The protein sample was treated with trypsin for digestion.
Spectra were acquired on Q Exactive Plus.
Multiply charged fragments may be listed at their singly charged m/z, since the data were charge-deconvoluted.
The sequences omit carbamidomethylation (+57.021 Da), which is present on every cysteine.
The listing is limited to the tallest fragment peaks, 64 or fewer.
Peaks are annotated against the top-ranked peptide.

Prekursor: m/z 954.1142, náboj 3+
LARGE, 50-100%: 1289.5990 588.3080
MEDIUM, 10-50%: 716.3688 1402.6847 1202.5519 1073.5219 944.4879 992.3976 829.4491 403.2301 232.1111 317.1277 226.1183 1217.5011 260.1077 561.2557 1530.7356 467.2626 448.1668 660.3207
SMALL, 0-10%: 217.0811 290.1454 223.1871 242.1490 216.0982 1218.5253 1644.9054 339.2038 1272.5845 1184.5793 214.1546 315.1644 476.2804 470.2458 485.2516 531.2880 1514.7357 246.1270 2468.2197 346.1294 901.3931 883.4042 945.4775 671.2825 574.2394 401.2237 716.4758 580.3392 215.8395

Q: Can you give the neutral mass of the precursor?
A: Mass (neutral) 2859.321 Da, computed as (m/z − 1.00728) × 3.

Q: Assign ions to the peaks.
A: y2 +DR at 290.1454, y3 +L at 403.2301, y4 +Q at 531.2880, y5 +G at 588.3080, y6 +Q at 716.3688, y7 +I at 829.4491, y8 +D at 944.4879, y9 +E at 1073.5219, y10 +E at 1202.5519, y11 +S at 1289.5990, y12 +L at 1402.6847, y13 +Q at 1530.7356, b2 +CV at 260.1077, b3 +G at 317.1277, b4 +M at 448.1668, b5 +L at 561.2557, b6 +V at 660.3207, b9 +DGC at 992.3976, b12 +PAG at 1217.5011, a2 at 232.1111, internal LQ-28 at 214.1546, internal SE at 217.0811, internal PAG at 226.1183, internal LQ at 242.1490, internal PAGL at 339.2038, internal VGML at 401.2237, internal PAGLQ at 467.2626

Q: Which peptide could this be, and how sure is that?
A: CVGMLVDGCPAGLQLSEEDIQGQLDR (99%)

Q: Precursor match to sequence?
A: That is an error of +0.2 ppm, since the calculated m/z is 954.1140.

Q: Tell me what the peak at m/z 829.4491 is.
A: You are looking at y7 at m/z 829.4491, which corresponds to the last 7 residues (IQGQLDR), charge 1+.

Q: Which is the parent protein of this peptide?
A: Chorismate synthase (aroC, A0A060HMH8), residues 23 to 48.